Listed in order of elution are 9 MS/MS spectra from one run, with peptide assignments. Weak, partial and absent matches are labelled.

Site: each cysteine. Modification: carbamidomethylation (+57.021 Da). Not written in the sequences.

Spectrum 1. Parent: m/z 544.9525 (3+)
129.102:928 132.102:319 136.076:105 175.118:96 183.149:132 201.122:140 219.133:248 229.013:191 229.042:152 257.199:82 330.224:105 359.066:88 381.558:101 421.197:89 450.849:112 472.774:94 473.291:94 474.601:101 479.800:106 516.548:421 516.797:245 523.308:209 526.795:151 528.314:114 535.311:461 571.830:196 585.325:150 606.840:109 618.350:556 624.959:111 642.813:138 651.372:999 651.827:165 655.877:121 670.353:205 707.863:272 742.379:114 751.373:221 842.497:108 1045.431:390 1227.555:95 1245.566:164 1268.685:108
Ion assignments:
y1 +L 132.102
y2 +S 219.133
b2 +KK 257.199
b2^2 129.102
b5 +PSS 528.314
b12^2 707.863
b13^2 +S 751.373
y2-H2O 201.122
b11-NH3^2 642.813
b13-H2O^2 742.379
Proposed sequence: KKPSSEERETEISL (confidence 0.90)
PTMs: none; Chemical formula: C68H117N19O27; Theoretical neutral mass: 1631.8366 Da; Precursor mass error: -0.6 ppm; Neutral mass: 1631.836 Da; Stretches of unproven order: P3-S5, E6-I12

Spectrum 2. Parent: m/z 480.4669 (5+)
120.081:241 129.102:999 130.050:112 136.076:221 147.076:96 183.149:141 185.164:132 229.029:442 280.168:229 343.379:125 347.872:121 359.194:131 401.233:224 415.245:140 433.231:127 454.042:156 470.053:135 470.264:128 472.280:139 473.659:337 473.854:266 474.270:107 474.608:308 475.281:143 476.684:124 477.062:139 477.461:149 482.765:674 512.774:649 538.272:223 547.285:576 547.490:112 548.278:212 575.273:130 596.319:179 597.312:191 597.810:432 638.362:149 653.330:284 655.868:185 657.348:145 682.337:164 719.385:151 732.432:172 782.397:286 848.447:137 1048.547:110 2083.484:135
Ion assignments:
y4^2 280.168
y6^2 +LE 401.233
y7^2 +Y 482.765
y8^2 +E 547.285
y9^2 +T 597.810
y10-NH3^2 653.330
precursor-NH3^5 477.062
Y immonium 136.076
Proposed sequence: KVILHLKEDQTEYLEERRV (confidence 0.90)
PTMs: none; Chemical formula: C106H176N30O33; Theoretical neutral mass: 2397.3016 Da; Precursor mass error: -1.5 ppm; Neutral mass: 2397.298 Da; Stretches of unproven order: K1-Q10, L14-E15, E16-V19

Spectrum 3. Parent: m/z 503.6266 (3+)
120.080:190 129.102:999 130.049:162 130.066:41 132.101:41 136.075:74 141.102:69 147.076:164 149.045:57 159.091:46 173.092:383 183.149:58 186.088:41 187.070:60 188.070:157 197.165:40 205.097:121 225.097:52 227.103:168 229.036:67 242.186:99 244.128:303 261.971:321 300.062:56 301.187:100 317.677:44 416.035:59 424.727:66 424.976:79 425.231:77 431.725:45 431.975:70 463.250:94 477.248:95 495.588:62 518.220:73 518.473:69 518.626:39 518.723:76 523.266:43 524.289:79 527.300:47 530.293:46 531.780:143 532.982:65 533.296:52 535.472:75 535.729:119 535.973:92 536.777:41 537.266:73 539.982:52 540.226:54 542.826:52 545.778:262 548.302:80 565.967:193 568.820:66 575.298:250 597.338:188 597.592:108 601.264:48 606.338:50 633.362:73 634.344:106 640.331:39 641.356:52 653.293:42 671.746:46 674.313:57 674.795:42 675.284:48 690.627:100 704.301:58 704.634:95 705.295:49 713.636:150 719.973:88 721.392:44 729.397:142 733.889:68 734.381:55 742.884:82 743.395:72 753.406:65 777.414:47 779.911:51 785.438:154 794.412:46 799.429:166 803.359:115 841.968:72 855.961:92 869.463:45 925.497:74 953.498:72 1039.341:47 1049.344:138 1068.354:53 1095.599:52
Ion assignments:
y2 +GP 173.092
y3 +K 301.187
y9 925.497
y9^2 463.250
y10^2 +K 527.300
y12^2 +DL 641.356
b10 1095.599
b10^2 548.302
y7-H2O 753.406
Proposed sequence: KVDLKGPEIDIKGP (confidence 0.90)
PTMs: none; Chemical formula: C68H117N17O21; Theoretical neutral mass: 1507.8610 Da; Precursor mass error: -2.0 ppm; Neutral mass: 1507.858 Da; Stretches of unproven order: K1-V2, D3-L4, G6-D10, G13-P14

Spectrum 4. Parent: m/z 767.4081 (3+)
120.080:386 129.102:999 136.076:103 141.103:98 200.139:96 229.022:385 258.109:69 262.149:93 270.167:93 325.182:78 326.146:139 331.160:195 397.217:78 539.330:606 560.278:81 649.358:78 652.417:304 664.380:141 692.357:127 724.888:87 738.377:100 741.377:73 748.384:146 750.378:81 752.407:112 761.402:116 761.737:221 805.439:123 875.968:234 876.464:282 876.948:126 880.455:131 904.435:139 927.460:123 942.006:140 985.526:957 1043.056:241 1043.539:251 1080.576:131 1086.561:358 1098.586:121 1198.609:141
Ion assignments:
y2 +RS 262.149
y6 692.357
y7 +I 805.439
y15^2 880.455
y17^2 +PI 985.526
y18^2 +D 1043.056
y19^2 +S 1086.561
b3 +KSD 331.160
b13^2 748.384
precursor-H2O^3 761.402
precursor-NH3^3 761.737
Proposed sequence: KSDPIQEIRDLAEITTLDRS (confidence 0.90)
PTMs: none; Chemical formula: C97H166N28O36; Theoretical neutral mass: 2299.2020 Da; Precursor mass error: +0.2 ppm; Neutral mass: 2299.202 Da; Stretches of unproven order: P4-I5, Q6-E13, T15-D18, R19-S20

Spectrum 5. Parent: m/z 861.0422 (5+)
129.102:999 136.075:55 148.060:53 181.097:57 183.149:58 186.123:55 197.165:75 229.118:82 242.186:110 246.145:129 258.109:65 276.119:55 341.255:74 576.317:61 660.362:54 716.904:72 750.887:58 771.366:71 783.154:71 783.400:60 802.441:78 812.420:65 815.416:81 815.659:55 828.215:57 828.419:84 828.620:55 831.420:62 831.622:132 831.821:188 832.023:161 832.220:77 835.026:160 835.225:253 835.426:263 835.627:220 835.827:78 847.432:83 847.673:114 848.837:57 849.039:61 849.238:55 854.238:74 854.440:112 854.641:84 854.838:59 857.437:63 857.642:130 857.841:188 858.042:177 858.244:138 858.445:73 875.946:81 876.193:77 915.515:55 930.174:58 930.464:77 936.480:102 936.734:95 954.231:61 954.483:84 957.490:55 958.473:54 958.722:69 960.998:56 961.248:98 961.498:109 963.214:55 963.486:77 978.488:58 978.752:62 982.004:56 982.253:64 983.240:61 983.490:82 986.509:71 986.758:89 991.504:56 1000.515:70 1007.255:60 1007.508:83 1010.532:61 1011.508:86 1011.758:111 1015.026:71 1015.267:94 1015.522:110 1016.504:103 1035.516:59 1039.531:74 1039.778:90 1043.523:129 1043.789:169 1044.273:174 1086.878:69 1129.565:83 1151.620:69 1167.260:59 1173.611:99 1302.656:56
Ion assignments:
y2 +NL 246.145
y7 802.441
y10 +EEL 1173.611
y11 +E 1302.656
y36^5 835.426
b2 +KL 242.186
b3 +V 341.255
b26^3 1000.515
b27^3 +E 1043.523
b29^3 +EE 1129.565
b30^3 +L 1167.260
y2-NH3 229.118
precursor-H2O^5 857.437
precursor-NH3^5 857.642
y36^5 iso1 835.627
y36^5 iso2 835.827
precursor-NH3^5 iso1 857.841
precursor-NH3^5 iso2 858.042
precursor-NH3^5 iso3 858.244
Proposed sequence: KLVIIEGDLERTEERAELAESKCSELEEELKNVTNNL (confidence 0.60); other (confidence 0.40)
Neutral mass: 4300.175 Da

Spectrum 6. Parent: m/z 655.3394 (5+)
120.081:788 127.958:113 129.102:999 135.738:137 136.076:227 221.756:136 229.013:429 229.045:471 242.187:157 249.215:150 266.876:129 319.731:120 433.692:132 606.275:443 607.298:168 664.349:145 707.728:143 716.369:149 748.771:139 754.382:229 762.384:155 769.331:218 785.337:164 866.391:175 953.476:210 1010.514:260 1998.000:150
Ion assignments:
y5 606.275
y6 +Y 769.331
y7 +P 866.391
y7^2 433.692
y13^2 762.384
b2 +KL 242.187
b19^3 716.369
F immonium 120.081
Y immonium 136.076
Proposed sequence: KLPIFFFGTHETAFLGPKDIFPYSENKE (confidence 0.60); other (confidence 0.40)
Neutral mass: 3271.661 Da

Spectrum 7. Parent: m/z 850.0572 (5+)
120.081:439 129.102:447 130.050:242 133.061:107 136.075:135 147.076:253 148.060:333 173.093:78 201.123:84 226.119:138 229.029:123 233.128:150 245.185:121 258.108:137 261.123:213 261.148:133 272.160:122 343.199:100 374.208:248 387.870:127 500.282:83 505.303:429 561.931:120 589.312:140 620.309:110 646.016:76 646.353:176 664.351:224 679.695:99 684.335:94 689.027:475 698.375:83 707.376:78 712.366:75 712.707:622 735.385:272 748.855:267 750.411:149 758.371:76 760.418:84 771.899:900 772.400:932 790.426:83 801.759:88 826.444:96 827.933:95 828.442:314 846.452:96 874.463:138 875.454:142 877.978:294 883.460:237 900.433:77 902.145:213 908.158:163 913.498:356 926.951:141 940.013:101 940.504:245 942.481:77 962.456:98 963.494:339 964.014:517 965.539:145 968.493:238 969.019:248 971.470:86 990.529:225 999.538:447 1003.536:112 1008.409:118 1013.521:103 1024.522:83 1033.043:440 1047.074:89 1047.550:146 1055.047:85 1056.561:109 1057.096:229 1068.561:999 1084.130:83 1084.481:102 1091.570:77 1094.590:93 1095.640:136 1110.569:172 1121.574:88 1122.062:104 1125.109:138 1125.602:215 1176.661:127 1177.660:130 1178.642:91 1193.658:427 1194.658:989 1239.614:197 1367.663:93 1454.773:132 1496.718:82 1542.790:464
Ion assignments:
y6 760.418
y7 +D 875.454
y8 +K 1003.536
y12 1542.790
y12^2 771.899
y13^2 +I 828.442
y14^2 +V 877.978
y15^2 +A 913.498
y16^2 +T 964.014
y17^2 +A 999.538
b5 500.282
b14^2 790.426
b16^2 +AD 883.460
b16^3 589.312
b17^2 +L 940.013
b18^3 +G 646.016
b19^2 +E 1033.043
b19^3 689.027
b20^2 +A 1068.561
b20^3 712.707
b21^2 +L 1125.109
b21^3 750.411
b26^3 902.145
y17-H2O^2 990.529
y18-H2O^2 1047.074
y18-NH3^2 1047.550
b16-H2O^2 874.463
b19-NH3^2 1024.522
precursor-H2O^5 846.452
internal-GEA 258.108
internal-TAV 272.160
internal-KDV 343.199
y12^2 iso1 772.400
b21^2 iso1 1125.602
Proposed sequence: KAQTAPNKDVQREIADLGEALATAVIPQWQKDELRETL (confidence 0.90)
PTMs: none; Chemical formula: C185H305N53O61; Theoretical neutral mass: 4245.2393 Da; Precursor mass error: +2.4 ppm; Neutral mass: 4245.250 Da; Stretches of unproven order: K1-A5, P6-I14, A15-D16, P27-Q30, E33-L38

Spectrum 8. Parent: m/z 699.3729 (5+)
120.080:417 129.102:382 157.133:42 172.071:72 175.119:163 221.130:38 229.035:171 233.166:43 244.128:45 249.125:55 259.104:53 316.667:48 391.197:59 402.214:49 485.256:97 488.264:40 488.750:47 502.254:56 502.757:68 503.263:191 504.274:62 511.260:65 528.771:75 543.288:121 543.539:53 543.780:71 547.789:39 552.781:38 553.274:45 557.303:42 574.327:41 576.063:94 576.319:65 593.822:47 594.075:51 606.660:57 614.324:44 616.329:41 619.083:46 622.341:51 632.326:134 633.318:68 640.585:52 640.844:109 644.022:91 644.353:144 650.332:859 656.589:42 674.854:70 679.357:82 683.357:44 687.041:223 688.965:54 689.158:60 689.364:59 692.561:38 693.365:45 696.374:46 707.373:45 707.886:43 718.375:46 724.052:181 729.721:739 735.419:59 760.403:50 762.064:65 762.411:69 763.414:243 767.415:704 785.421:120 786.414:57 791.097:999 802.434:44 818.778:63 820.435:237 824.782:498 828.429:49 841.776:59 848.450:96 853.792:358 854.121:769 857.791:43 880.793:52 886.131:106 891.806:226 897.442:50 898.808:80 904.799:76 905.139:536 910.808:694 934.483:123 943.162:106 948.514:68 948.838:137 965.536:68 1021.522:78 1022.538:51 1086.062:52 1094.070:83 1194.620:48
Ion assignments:
y1 +R 175.119
y8^2 528.771
y11^2 +ISE 693.365
y13^3 +KR 557.303
y15^2 +LF 965.536
y15^3 644.022
y16^3 +E 687.041
y17^2 +Q 1094.070
y17^3 729.721
y18^3 +I 767.415
y19^3 +A 791.097
y20^3 +T 824.782
y21^3 +S 853.792
y22^3 +N 891.806
y23^3 +G 910.808
y24^3 +I 948.514
b4 402.214
b5 +T 503.263
b6 +F 650.332
b7 +I 763.414
b8 +G 820.435
b9 +N 934.483
b10 +S 1021.522
b10^2 511.260
b24^3 904.799
y12-H2O^2 762.411
b5-H2O 485.256
b6-H2O 632.326
b6-NH3 633.318
b6-H2O^2 316.667
b8-H2O 802.434
b10-H2O^2 502.254
b10-NH3^2 502.757
b11-H2O^2 552.781
b11-NH3^2 553.274
a6 622.341
a7 735.419
internal-GN 172.071
internal-TF-CO 221.130
internal-AAT 244.128
internal-TF 249.125
internal-GNS 259.104
internal-AATF 391.197
F immonium 120.080
y15^3 iso1 644.353
y21^3 iso1 854.121
Proposed sequence: KMAATFIGNSTAIQELFKRISEQFTAMFRR (confidence 0.99)
PTMs: none; Chemical formula: C156H250N44O43S2; Theoretical neutral mass: 3491.8170 Da; Precursor mass error: +3.2 ppm; Neutral mass: 3491.828 Da; Stretches of unproven order: K1-A4, L16-F17, K18-R19, I20-E22, Q23-F24, T25-R29

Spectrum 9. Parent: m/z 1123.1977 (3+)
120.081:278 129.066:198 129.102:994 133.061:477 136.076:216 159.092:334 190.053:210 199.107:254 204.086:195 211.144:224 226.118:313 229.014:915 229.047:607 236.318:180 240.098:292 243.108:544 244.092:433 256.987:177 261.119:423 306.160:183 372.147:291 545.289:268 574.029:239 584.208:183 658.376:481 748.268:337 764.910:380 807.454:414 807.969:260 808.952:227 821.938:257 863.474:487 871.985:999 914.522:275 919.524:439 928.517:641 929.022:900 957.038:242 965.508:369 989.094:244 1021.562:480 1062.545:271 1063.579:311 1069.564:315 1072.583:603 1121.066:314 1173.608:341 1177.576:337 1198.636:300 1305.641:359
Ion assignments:
y1 +N 133.061
y2 +Q 261.119
y7 748.268
b5 545.289
b6 +I 658.376
b13^2 764.910
b16^2 +LTL 928.517
b17^2 +W 1021.562
y2-H2O 243.108
y2-NH3 244.092
y3-H2O 372.147
b2-H2O 226.118
W immonium 159.092
b16^2 iso1 929.022
Proposed sequence: KDSTLIMQLLRDNLTLWTSDM[+15.9949]QGDGEEQN (confidence 0.90)
PTMs: oxidation on M21; Chemical formula: C140H227N39O53S2; Theoretical neutral mass: 3366.5708 Da; Precursor mass error: +0.1 ppm; Neutral mass: 3366.571 Da; Stretches of unproven order: K1-L5, M7-N13, L14-L16, T18-Q22, G23-E27

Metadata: The sample was sourced from Homo sapiens. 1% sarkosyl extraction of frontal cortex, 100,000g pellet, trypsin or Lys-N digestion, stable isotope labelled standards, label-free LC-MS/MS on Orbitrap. Sample conditions: material: frontal cortex; clinical group: Alzheimer's disease. For digestion, Lys-N was used. The instrument in this experiment was Orbitrap Eclipse; ions were fragmented by HCD.